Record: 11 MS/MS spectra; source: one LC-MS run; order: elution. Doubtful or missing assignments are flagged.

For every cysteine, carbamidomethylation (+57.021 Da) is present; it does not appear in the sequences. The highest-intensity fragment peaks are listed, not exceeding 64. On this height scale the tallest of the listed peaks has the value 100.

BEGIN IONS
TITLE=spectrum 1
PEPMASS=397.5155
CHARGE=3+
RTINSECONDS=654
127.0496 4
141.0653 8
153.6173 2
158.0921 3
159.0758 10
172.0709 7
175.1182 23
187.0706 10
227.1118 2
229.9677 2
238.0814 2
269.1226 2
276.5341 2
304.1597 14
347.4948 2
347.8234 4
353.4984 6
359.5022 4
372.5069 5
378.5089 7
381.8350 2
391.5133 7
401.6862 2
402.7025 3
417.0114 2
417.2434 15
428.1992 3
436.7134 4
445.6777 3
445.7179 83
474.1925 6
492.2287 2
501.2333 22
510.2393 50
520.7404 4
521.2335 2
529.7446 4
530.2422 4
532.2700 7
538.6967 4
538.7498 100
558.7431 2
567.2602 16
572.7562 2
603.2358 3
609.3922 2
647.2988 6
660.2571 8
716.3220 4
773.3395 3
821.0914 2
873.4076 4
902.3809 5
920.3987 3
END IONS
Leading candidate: GGGESRDDIER
How sure: confident, 99%
Protein: Putative ammonia monooxygenase-associated protein (amoX, A0A060HKG4)
Interpreted peaks: y(1)-NH3 at 158.0921; int(GE-CO) at 159.0758; b(3) at 172.0709; y(1) at 175.1182; int(GE) at 187.0706; y(2) at 304.1597; y(9) 3+ at 359.5022; y(10) 3+ at 378.5089; p-H2O 3+ at 391.5133; y(3) at 417.2434; y(7)-H2O 2+ at 436.7134; y(7) 2+ at 445.7179; int(SRDD) at 474.1925; y(8)-H2O 2+ at 501.2333; y(8) 2+ at 510.2393; y(9)-H2O 2+ at 529.7446; y(9)-H2O 2+ isotope at 530.2422; y(4) at 532.2700; y(9) 2+ at 538.7498; y(10)-NH3 2+ at 558.7431; y(10) 2+ at 567.2602; y(5) at 647.2988; y(7)-NH3 at 873.4076

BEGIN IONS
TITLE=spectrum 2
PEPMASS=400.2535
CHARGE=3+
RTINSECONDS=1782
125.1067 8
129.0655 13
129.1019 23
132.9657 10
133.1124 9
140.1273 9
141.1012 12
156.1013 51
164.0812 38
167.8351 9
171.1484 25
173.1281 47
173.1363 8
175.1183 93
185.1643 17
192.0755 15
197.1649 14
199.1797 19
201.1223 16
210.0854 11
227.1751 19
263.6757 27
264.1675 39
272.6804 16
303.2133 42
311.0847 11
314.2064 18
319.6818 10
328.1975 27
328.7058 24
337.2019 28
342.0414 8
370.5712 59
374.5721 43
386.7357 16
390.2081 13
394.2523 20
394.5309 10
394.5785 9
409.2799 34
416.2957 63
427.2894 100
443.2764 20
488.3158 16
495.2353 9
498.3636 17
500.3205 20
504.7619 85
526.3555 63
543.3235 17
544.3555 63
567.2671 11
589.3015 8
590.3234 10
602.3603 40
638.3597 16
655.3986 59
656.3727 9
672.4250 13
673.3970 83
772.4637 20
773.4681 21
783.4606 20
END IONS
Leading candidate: unidentified

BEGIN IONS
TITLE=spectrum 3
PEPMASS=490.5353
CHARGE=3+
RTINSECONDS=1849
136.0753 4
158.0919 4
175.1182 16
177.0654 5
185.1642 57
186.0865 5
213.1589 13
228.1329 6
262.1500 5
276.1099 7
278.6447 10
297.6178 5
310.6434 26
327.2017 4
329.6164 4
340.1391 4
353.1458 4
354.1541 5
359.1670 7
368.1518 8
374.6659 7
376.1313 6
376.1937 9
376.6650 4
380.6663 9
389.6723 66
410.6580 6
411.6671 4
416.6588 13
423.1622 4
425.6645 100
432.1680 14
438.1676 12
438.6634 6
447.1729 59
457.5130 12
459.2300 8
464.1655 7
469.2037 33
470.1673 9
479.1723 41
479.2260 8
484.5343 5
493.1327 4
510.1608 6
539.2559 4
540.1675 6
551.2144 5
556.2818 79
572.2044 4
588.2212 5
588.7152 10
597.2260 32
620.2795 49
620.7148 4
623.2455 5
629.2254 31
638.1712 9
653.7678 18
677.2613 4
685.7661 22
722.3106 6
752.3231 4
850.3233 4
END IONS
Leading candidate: VLNADPSDPM(ox)NSR with a calcium ion in place of two protons (+37.947 Da); the site is not settled
How sure: fairly confident, 85%
Protein: Uncharacterized protein (NVIE_1457, A0A060HQ44)
Interpreted peaks: y(1)-NH3 at 158.0919; y(1) at 175.1182; a(2) at 185.1642; b(2) at 213.1589; y(2) at 262.1500; y(5)-CH4SO 2+ at 278.6447; y(5) 2+ at 310.6434; b(3) at 327.2017; y(3)-NH3 at 359.1670; y(3) at 376.1937; y(12) 3+ at 457.5130; y(4)-CH4SO at 459.2300; p-CH4SO 3+ at 469.2037; p-H2O 3+ at 484.5343; b(5) at 551.2144; y(5)-CH4SO at 556.2818; y(10) 2+ at 572.2044; y(11)-CH4SO 2+ at 597.2260; y(5) at 620.2795; y(11)-NH3 2+ at 620.7148; y(11) 2+ at 629.2254; y(12)-CH4SO 2+ at 653.7678; y(12) 2+ at 685.7661; b(8) at 850.3233

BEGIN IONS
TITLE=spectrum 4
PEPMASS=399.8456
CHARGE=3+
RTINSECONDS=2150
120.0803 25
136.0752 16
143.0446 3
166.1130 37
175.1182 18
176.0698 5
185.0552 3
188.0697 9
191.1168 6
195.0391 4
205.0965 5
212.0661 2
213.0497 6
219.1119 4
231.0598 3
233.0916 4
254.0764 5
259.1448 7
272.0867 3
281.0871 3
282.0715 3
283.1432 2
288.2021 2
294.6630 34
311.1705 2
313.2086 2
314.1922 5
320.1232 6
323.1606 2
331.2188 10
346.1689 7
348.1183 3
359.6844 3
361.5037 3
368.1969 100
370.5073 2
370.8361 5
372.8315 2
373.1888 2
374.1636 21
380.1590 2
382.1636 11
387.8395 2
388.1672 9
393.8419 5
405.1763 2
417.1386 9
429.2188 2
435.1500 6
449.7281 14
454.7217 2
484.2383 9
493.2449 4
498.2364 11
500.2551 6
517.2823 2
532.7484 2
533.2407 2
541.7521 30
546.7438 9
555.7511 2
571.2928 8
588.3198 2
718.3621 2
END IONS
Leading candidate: DDS(-h2o)YFAADRR
How sure: tentative, 60%
Other candidates: DD(-h2o)SYFAADRR (doubtful, 30%)
Protein: Uncharacterized protein (NVIE_013950, A0A060HK17)
Interpreted peaks under the best match: F immonium at 120.0803; Y immonium at 136.0752; y(2) 2+ at 166.1130; y(1) at 175.1182; int(DS(-h2o)) at 185.0552; int(FA-CO) at 191.1168; int(S(-h2o)Y-CO) at 205.0965; b(2)-H2O at 213.0497; int(FA) at 219.1119; b(2) at 231.0598; int(S(-h2o)Y) at 233.0916; y(4) 2+ at 259.1448; a(3) at 272.0867; b(3)-H2O at 282.0715; y(5) 2+ at 294.6630; y(2)-H2O at 313.2086; y(2)-NH3 at 314.1922; y(8) 3+ at 323.1606; y(2) at 331.2188; int(DS(-h2o)Y) at 348.1183; y(6)-NH3 2+ at 359.6844; y(9) 3+ at 361.5037; y(6) 2+ at 368.1969; int(S(-h2o)YF) at 380.1590; p-H2O 3+ at 393.8419; int(FAAD) at 405.1763; y(3)-NH3 at 429.2188; y(7) 2+ at 449.7281; y(8) 2+ at 484.2383; y(4)-NH3 at 500.2551; y(4) at 517.2823; y(9)-H2O 2+ at 532.7484; y(9)-NH3 2+ at 533.2407; y(9) 2+ at 541.7521; y(5)-NH3 at 571.2928; y(5) at 588.3198; y(6)-NH3 at 718.3621

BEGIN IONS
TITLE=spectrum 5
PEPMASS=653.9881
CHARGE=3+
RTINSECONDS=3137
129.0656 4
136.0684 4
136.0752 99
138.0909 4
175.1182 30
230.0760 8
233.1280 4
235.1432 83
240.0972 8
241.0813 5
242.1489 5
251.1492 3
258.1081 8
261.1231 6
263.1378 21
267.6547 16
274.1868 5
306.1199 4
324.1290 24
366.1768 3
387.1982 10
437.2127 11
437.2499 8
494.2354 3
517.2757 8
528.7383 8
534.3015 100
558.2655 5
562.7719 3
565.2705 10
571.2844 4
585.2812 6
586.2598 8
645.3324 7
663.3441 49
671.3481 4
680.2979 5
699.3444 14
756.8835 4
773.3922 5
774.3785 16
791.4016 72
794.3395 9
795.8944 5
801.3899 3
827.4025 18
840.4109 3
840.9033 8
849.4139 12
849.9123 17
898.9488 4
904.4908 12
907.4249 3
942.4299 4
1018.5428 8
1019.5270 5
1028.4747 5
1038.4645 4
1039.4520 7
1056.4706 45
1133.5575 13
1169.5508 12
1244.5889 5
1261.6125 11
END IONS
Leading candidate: YVADHIQN(deam)NIQEPYVR
How sure: fairly confident, 95%
Other candidates: YVADHIQNN(deam)IQEPYVR (doubtful, 5%)
Protein: Vitamin B12-dependent ribonucleotide reductase (nrdZ, A0A060HI75)
Interpreted peaks under the best match: Y immonium at 136.0752; y(1) at 175.1182; int(N(deam)N) at 230.0760; int(PY-CO) at 233.1280; a(2) at 235.1432; int(QE-H2O) at 240.0972; int(IQ) at 242.1489; int(HI) at 251.1492; int(QE) at 258.1081; int(PY) at 261.1231; b(2) at 263.1378; y(4) 2+ at 267.6547; y(2) at 274.1868; int(ADH) at 324.1290; int(DHI) at 366.1768; y(6)-H2O 2+ at 387.1982; int(ADHI) at 437.2127; y(3) at 437.2499; int(DHIQ) at 494.2354; y(4)-NH3 at 517.2757; b(9) 2+ at 528.7383; y(4) at 534.3015; a(5) at 558.2655; b(10) 2+ at 585.2812; b(5) at 586.2598; y(5)-H2O at 645.3324; y(5) at 663.3441; a(6) at 671.3481; b(6) at 699.3444; y(6)-H2O at 773.3922; y(6)-NH3 at 774.3785; y(6) at 791.4016; b(7) at 827.4025; y(14)-H2O 2+ at 840.4109; y(14)-NH3 2+ at 840.9033; y(14) 2+ at 849.4139; y(14) 2+ isotope at 849.9123; y(15) 2+ at 898.9488; y(7) at 904.4908; b(8) at 942.4299; a(9) at 1028.4747; b(9)-H2O at 1038.4645; b(9)-NH3 at 1039.4520; b(9) at 1056.4706; y(9) at 1133.5575; b(10) at 1169.5508; y(10)-NH3 at 1244.5889; y(10) at 1261.6125

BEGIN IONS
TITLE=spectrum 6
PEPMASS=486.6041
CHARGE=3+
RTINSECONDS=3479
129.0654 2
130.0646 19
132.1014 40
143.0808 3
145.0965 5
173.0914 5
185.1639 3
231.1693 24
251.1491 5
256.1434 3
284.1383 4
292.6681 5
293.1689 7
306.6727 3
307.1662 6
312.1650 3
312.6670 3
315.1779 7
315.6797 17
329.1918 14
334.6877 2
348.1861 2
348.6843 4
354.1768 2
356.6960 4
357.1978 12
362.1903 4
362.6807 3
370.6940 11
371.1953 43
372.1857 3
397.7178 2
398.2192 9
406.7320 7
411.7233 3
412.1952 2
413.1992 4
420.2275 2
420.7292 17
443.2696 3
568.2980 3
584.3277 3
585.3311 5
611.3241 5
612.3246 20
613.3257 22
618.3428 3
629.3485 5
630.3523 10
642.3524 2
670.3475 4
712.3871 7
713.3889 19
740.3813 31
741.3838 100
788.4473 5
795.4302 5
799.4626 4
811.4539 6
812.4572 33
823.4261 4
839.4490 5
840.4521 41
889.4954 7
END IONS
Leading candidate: AAGATPVTGLEQTLK via the M+1 peak
How sure: leaning, 65%
Interpreted peaks: b(2) at 143.0808; b(5)-H2O at 354.1768; b(5) at 372.1857; y(5) at 618.3428; y(12) 2+ at 629.3485; y(7) at 788.4473; y(8) at 889.4954

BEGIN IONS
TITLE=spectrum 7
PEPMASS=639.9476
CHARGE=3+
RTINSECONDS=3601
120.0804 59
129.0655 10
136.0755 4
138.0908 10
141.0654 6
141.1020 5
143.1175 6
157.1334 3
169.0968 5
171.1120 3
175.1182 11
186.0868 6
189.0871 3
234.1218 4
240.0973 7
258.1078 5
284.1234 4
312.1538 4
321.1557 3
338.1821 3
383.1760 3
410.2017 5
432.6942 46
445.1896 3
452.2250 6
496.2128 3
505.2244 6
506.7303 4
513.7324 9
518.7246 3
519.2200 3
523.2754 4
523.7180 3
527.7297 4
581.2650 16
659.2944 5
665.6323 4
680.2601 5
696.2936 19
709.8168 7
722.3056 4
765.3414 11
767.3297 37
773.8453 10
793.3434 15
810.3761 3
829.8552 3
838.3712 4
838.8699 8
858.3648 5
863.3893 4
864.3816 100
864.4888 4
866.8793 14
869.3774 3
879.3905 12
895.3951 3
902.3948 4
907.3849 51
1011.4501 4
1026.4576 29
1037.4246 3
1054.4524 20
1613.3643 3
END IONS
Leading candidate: none found

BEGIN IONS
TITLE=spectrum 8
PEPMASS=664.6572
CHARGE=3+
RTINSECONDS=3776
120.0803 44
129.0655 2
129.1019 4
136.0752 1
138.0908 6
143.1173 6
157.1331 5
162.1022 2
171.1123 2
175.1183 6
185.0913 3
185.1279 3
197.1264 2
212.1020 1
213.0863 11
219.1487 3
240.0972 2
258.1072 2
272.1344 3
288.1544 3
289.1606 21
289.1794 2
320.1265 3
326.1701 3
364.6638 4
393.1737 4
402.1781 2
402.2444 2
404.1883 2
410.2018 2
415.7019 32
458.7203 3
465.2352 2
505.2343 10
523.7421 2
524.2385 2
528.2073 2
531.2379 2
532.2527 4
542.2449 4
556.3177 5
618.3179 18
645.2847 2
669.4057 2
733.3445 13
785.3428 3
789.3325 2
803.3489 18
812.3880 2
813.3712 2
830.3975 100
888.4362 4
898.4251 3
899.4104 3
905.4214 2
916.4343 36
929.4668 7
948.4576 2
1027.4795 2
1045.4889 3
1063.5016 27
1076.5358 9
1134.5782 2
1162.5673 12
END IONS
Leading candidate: KETGDNTGIFVPDITDNR
How sure: confident, 99%
Protein: Uncharacterized protein (NVIE_016740, A0A060HS03)
Interpreted peaks: F immonium at 120.0803; int(GI-CO) at 143.1173; int(GI) at 171.1123; y(1) at 175.1183; int(PD-CO) at 185.0913; int(VP) at 197.1264; int(PD) at 213.0863; y(2)-NH3 at 272.1344; y(2) at 289.1606; int(PDI) at 326.1701; b(7)-H2O 2+ at 364.6638; b(8)-H2O 2+ at 393.1737; b(8) 2+ at 402.1781; y(3) at 404.1883; y(7) 2+ at 415.7019; b(9) 2+ at 458.7203; y(8) 2+ at 465.2352; y(4) at 505.2343; b(10)-NH3 2+ at 523.7421; b(5) at 531.2379; b(10) 2+ at 532.2527; int(PDITD) at 542.2449; y(5) at 618.3179; b(6) at 645.2847; y(6) at 733.3445; b(8)-H2O at 785.3428; b(8) at 803.3489; y(7)-H2O at 812.3880; y(7)-NH3 at 813.3712; y(7) at 830.3975; a(9) at 888.4362; b(9)-H2O at 898.4251; b(9)-NH3 at 899.4104; b(9) at 916.4343; y(8) at 929.4668; b(10)-H2O at 1045.4889; b(10) at 1063.5016; y(9) at 1076.5358; a(11) at 1134.5782; b(11) at 1162.5673

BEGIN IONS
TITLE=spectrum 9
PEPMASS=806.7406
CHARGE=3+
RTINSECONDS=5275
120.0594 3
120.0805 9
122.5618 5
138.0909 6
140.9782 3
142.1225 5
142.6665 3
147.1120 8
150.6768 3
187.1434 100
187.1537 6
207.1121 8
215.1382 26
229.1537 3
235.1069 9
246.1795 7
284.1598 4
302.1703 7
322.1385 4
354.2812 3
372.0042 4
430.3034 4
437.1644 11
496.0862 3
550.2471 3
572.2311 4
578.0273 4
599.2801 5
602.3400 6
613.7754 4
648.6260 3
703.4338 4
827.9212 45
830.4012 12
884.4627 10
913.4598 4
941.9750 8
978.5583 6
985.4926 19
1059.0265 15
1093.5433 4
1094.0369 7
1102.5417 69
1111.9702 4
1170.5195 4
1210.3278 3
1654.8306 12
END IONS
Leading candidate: no confident match

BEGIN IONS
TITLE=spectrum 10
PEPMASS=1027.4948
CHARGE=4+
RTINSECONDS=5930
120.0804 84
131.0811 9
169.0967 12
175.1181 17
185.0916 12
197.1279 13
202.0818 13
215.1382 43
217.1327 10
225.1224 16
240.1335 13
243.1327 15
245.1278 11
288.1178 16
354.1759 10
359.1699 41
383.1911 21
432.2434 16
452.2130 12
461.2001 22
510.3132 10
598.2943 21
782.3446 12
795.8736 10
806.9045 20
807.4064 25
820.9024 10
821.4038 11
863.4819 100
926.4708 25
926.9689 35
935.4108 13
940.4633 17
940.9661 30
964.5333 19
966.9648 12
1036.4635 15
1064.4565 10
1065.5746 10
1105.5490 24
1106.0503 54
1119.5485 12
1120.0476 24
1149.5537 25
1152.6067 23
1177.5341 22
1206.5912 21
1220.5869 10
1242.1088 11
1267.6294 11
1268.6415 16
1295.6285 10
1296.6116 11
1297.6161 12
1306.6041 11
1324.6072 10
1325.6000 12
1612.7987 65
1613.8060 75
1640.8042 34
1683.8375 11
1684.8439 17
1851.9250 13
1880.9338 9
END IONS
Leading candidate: EIGTS(fo)SGQFELFVTTANSPFNPAAPTFDSTTPANAHVVR
How sure: doubtful, 20%
Other candidates: EIGTSS(fo)GQFELFVTTANSPFNPAAPTFDSTTPANAHVVR (doubtful, 20%)
Interpreted peaks under the best match: F immonium at 120.0804; int(PA) at 169.0967; y(1) at 175.1181; int(SP) at 185.0916; int(NS) at 202.0818; a(2) at 215.1382; int(PF-CO) at 217.1327; b(2)-H2O at 225.1224; int(PAA) at 240.1335; b(2) at 243.1327; int(PF) at 245.1278; int(NPAA) at 354.1759; int(PFN) at 359.1699; b(4)-H2O at 383.1911; y(8) 2+ at 432.2434; int(PTFD) at 461.2001; y(4) at 510.3132; int(PFNPAA) at 598.2943; y(15) 2+ at 806.9045; y(15) 2+ isotope at 807.4064; y(8) at 863.4819; y(18) 2+ at 926.4708; y(18) 2+ isotope at 926.9689; b(9) at 935.4108; y(9) at 964.5333; y(37) 4+ at 966.9648; b(10) at 1064.4565; y(10) at 1065.5746; y(21) 2+ at 1105.5490; y(21) 2+ isotope at 1106.0503; y(11) at 1152.6067; b(11) at 1177.5341; y(12) at 1267.6294; y(12) isotope at 1268.6415; a(12) at 1296.6116; a(12) isotope at 1297.6161; b(12) at 1324.6072; b(12) isotope at 1325.6000; y(15) at 1612.7987; y(15) isotope at 1613.8060; y(16) at 1683.8375; y(16) isotope at 1684.8439; y(18) at 1851.9250

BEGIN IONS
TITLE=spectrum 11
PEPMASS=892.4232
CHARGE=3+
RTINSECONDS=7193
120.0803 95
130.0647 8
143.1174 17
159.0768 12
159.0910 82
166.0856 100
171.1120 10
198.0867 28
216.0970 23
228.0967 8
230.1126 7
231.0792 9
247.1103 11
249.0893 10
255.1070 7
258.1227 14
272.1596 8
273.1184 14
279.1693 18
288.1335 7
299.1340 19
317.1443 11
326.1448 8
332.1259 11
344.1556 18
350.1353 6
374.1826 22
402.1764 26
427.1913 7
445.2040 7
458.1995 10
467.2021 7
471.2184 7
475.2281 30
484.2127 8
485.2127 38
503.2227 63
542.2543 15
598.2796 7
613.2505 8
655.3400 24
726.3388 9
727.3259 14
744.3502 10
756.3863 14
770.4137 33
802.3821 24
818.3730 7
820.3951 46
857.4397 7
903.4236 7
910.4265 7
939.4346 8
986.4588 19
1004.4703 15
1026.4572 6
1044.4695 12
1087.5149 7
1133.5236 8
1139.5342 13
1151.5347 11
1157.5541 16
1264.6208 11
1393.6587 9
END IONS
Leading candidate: GSAWTPTTGNAITM(ox)TFIETGANTGIF
How sure: fairly confident, 90%
Protein: Uncharacterized protein (NVIE_016740, A0A060HS03)
Interpreted peaks: F immonium at 120.0803; int(GI-CO) at 143.1174; int(SA) at 159.0768; W immonium at 159.0910; y(1) at 166.0856; int(GI) at 171.1120; b(3)-H2O at 198.0867; b(3) at 216.0970; int(TGA) at 230.1126; int(TM(ox)-H2O) at 231.0792; int(TM(ox)) at 249.0893; int(TGN-H2O) at 255.1070; int(AW) at 258.1227; int(TGI) at 272.1596; int(TGN) at 273.1184; y(2) at 279.1693; int(WT) at 288.1335; int(TM(ox)T-H2O) at 332.1259; int(TGNA) at 344.1556; int(TM(ox)T) at 350.1353; a(4) at 374.1826; b(4) at 402.1764; int(PTTGN) at 471.2184; a(5) at 475.2281; b(5)-H2O at 485.2127; b(5) at 503.2227; int(PTTGNA) at 542.2543; b(11)-H2O at 1026.4572; b(11) at 1044.4695; b(12)-H2O at 1139.5342; b(12) at 1157.5541

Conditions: Sample from Nitrososphaera viennensis EN76. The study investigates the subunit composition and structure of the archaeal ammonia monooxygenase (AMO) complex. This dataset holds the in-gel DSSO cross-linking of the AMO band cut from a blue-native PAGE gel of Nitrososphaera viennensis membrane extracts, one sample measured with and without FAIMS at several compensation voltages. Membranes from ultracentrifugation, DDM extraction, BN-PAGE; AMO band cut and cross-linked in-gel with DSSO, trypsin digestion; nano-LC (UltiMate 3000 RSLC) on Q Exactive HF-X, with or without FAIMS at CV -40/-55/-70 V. Conditions of this sample: strain: EN76; material: membrane protein complex (ammonia monooxygenase band); treatment: DSSO cross-linking; medium: freshwater medium with ammonium chloride and pyruvate, continuous culture; extract: DDM membrane extract, BN-PAGE band 7. Protease used: trypsin. The spectra were recorded with HCD fragmentation.